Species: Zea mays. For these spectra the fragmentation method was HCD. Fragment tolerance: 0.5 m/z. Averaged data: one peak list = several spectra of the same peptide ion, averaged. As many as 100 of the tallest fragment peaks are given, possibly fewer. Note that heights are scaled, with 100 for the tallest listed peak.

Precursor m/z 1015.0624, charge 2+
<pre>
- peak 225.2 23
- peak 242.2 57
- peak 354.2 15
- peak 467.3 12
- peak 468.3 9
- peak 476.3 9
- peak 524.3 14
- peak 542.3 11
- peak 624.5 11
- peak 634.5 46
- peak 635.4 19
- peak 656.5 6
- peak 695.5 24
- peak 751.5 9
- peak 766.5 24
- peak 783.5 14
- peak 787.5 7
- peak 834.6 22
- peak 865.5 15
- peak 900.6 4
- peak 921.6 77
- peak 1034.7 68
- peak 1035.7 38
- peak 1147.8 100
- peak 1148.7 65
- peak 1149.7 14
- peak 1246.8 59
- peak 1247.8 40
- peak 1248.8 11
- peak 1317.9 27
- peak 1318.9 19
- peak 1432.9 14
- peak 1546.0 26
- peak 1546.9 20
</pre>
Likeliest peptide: LQELNNAVIISTVTGDLTK
Probability correct: 99%
Competing matches: none in contention
Monoisotopic mass: 2028.1103 Da | Share of listed intensity explained: 88% | Stretches of unproven order: L1-Q2, E3-L4, T12-V13, T14-G15, D16-K19
What each peak is: [(225.2, "b2-17"), (242.2, "b2"), (354.2, "b3-17"), (467.3, "b4-17"), (476.3, "y4"), (634.5, "y6"), (635.4, "y6+i"), (695.5, "b6-17"), (766.5, "b7-17"), (783.5, "b7"), (834.6, "y8"), (865.5, "b8-17"), (921.6, "y9"), (1034.7, "y10"), (1035.7, "y10+i"), (1147.8, "y11"), (1148.7, "y11+i"), (1246.8, "y12"), (1247.8, "y12+i"), (1317.9, "y13"), (1318.9, "y13+i"), (1546.0, "y15"), (1546.9, "y15+i")]